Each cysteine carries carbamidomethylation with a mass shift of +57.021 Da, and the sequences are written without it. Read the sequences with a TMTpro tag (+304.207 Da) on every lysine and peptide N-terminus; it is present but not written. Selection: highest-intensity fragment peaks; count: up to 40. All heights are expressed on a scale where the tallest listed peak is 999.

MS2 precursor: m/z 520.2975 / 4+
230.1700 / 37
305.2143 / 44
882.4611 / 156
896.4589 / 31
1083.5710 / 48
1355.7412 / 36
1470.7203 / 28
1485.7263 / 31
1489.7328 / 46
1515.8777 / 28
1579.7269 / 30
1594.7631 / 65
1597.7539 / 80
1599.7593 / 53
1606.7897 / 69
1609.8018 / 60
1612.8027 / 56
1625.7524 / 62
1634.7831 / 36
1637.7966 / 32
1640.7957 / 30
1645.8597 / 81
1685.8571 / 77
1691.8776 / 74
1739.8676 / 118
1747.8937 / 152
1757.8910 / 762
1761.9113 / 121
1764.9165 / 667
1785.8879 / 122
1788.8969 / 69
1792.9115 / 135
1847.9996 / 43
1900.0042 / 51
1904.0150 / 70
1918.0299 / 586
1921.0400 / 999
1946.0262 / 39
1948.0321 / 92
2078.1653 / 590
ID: EEKPQQQEK with a sodium ion in place of a proton (+21.982 Da) (unlocalised) - 30%
Matched peaks:
230.1700 / 37 unassigned
305.2143 / 44 whole tag
882.4611 / 156 unassigned
896.4589 / 31 unassigned
1083.5710 / 48 y6
1355.7412 / 36 unassigned
1470.7203 / 28 unassigned
1485.7263 / 31 unassigned
1489.7328 / 46 unassigned
1515.8777 / 28 y7
1579.7269 / 30 unassigned
1594.7631 / 65 unassigned
1597.7539 / 80 unassigned
1599.7593 / 53 unassigned
1606.7897 / 69 unassigned
1609.8018 / 60 unassigned
1612.8027 / 56 unassigned
1625.7524 / 62 unassigned
1634.7831 / 36 unassigned
1637.7966 / 32 unassigned
1640.7957 / 30 unassigned
1645.8597 / 81 unassigned
1685.8571 / 77 unassigned
1691.8776 / 74 unassigned
1739.8676 / 118 unassigned
1747.8937 / 152 unassigned
1757.8910 / 762 unassigned
1761.9113 / 121 unassigned
1764.9165 / 667 unassigned
1785.8879 / 122 unassigned
1788.8969 / 69 unassigned
1792.9115 / 135 unassigned
1847.9996 / 43 unassigned
1900.0042 / 51 unassigned
1904.0150 / 70 unassigned
1918.0299 / 586 unassigned
1921.0400 / 999 unassigned
1946.0262 / 39 unassigned
1948.0321 / 92 unassigned
2078.1653 / 590 prec

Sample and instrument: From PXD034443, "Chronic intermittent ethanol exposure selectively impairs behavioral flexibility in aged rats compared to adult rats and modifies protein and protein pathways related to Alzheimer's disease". Organism of origin: Rattus norvegicus. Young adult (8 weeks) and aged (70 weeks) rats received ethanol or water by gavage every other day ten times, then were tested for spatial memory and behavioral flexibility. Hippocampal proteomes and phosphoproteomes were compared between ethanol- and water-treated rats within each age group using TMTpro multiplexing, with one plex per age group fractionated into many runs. Protein cleavage by trypsin. Measurements were performed with Q Exactive HF as the instrument.